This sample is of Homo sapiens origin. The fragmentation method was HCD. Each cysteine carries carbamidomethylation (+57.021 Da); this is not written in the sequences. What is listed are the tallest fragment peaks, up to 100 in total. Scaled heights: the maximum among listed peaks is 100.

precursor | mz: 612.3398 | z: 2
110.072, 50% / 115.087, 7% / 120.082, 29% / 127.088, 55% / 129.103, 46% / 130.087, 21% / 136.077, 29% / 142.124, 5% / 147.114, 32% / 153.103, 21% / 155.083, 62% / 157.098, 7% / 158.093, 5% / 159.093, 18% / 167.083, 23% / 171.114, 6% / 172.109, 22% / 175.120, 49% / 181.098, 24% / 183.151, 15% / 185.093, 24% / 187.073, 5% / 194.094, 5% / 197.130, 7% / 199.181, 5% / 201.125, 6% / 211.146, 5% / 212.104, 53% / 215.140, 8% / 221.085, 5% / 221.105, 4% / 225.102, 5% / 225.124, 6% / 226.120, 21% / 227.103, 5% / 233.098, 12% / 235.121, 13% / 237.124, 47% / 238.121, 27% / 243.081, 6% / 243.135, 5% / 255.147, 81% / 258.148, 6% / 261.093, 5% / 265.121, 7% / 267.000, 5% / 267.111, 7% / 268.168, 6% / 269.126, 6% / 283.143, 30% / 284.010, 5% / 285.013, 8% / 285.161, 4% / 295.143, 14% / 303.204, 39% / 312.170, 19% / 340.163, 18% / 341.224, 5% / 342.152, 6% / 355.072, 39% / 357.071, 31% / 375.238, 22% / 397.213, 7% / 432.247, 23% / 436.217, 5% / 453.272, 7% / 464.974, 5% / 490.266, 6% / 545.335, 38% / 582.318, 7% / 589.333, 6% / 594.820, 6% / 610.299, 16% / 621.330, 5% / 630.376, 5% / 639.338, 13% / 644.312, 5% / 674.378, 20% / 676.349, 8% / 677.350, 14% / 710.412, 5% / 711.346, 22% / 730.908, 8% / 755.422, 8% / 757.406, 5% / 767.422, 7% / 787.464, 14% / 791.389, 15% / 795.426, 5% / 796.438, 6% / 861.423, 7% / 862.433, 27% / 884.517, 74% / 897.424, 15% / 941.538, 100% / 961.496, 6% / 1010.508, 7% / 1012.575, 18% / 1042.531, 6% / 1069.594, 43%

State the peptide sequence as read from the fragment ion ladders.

Given a precursor m/z of 612.3398 and a charge of 2+, the neutral mass equals 1222.665 Da.

y ladder (C-terminus first), start = water + proton (19.018):
y1 147.114: +128.096 = K
y(n) 303.204: +156.090 = a gap that could be R, or G + V
y(n) 432.247: +129.043 = E
y(n) 545.335: +113.088 = L/I
y(n) 674.378: +129.043 = E
y(n) 787.464: +113.086 = L/I
y(n) 884.517: +97.053 = P
y(n) 941.538: +57.021 = G
y(n) 1012.575: +71.037 = A
y(n) 1069.594: +57.019 = G
Last y ion to whole peptide (MH+): 154.08 = a gap that could be G + P

b fragments, read from the N-terminus, starting with one proton (1.007):
b2 155.083: +154.076 = a gap that could be G + P
b3 212.104: +57.021 = G
b4 283.143: +71.039 = A
b5 340.163: +57.020 = G

These steps get as far as [154.076 Da]GAGPLELE[156.090 Da]K, leaving the gaps open. Read L as L or I.

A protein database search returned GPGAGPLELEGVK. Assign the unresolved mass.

The gap of 154.076 is GP, calculated 154.074.
The gap of 156.090 is GV, calculated 156.090.
Total: 1222.656 Da calculated, 1222.665 Da from the precursor.

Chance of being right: 0.99
Fragment annotation:
m/z 127.088: a2
m/z 129.103: y1-H2O
m/z 130.087: y1-NH3
m/z 147.114: y1
m/z 155.083: b2
m/z 194.094: b3-H2O
m/z 212.104: b3
m/z 226.120: int(PGA)
m/z 255.147: a4
m/z 268.168: int(GPL)
m/z 283.143: b4
m/z 303.204: y3
m/z 312.170: a5
m/z 340.163: b5
m/z 397.213: int(GPLE)
m/z 432.247: y4
m/z 453.272: int(PLEL)
m/z 545.335: y5
m/z 582.318: int(PLELE)
m/z 639.338: int(PLELEG)
m/z 674.378: y6
m/z 787.464: y7
m/z 884.517: y8
m/z 941.538: y9
m/z 1012.575: y10
m/z 1069.594: y11